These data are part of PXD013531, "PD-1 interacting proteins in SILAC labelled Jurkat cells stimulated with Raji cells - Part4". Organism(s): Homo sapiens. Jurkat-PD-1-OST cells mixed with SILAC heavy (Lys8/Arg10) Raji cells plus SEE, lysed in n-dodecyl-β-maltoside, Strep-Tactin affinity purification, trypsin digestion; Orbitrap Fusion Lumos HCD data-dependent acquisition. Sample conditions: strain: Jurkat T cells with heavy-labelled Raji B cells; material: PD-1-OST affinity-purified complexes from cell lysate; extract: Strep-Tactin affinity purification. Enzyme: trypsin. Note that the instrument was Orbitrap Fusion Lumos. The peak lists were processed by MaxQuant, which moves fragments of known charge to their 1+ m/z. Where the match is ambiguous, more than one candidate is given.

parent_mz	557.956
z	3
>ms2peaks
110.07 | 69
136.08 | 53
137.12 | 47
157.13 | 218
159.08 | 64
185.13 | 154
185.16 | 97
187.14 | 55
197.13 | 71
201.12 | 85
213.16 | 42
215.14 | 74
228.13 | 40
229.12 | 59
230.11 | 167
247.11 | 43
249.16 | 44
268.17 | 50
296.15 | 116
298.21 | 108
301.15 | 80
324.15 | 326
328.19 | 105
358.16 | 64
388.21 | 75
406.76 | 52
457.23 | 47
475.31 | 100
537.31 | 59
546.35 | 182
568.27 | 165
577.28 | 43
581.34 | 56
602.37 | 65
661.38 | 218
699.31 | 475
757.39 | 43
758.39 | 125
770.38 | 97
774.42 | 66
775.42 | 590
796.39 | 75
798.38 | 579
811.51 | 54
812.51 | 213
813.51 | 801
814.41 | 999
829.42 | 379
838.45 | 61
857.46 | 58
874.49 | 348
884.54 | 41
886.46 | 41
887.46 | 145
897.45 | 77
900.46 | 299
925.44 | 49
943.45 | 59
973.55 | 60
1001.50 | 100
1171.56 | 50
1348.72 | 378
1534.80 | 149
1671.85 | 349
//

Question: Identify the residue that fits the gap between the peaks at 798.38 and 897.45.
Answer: The two peaks differ by 99.07; this matches valine (V), residue mass 99.07.

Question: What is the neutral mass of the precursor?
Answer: That works out to 1670.846 Da: (m/z − 1.00728) × 3.

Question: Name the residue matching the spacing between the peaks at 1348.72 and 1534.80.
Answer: The observed gap, 186.08, agrees with the residue mass of tryptophan (W), 186.08.

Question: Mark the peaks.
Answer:
475.31 → y4
546.35 → y5 +A
661.38 → y6 +D
775.42 → y7 +N
388.21 → y7++
874.49 → y8 +V
973.55 → y9 +V
1348.72 → y12 +PFM
1534.80 → y13 +W
324.15 → b2 +HW
568.27 → b4 +PF
699.31 → b5 +M
798.38 → b6 +V
897.45 → b7 +V
137.12 → y1-H2O
758.39 → y7-NH3
857.46 → y8-NH3
296.15 → a2
770.38 → a6
1671.85 → precursor
110.07 → Imm-H

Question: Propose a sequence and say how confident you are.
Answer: HWPFMVVNDAGR(+10)PK(+8), 0.99

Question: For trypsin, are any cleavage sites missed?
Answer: None present.

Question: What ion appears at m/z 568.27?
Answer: Assignment for m/z 568.27: b4, i.e. the first 4 residues (HWPF), charge 1+.

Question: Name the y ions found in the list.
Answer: y4, y5, y6, y7, y8, y9, y12 and y13.